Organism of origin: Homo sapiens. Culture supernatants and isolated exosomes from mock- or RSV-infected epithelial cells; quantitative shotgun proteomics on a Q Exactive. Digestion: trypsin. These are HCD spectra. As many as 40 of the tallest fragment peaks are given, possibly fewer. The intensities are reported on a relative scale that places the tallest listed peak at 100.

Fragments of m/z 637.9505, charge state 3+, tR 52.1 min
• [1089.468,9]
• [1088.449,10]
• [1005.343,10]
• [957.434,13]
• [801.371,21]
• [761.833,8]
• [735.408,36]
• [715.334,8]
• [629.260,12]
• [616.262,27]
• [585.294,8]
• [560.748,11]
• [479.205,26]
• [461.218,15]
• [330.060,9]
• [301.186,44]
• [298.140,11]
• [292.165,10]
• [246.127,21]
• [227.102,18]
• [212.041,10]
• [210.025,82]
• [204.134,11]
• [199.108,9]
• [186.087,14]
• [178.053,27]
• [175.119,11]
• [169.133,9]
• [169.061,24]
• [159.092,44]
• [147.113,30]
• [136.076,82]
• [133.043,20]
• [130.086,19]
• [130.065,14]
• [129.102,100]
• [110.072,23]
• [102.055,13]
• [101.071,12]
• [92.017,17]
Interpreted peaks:
- y1 +K, 147.113
- y2 +G, 204.134
- y3 +P, 301.186
- y4 +C[+57.0215], 461.218
- b2 +YK, 292.165
- y1-H2O, 129.102
- y1-NH3, 130.086
- y9-H2O, 1088.449
- imm. Q, 101.071
- imm. E, 102.055
- imm. C(cam), 133.043
- imm. Y, 136.076
- imm. W, 159.092
Matches:
- YKKPEC[+57.0215]Q[+0.9840]SDWQC[+57.0215]PGK (55%)
- YKKPEC[+57.0215]QSDWQ[+0.9840]C[+57.0215]PGK (35%)
Localization is not certain.
Protein match: Antileukoproteinase (SLPI, P03973)
Residues: 46-60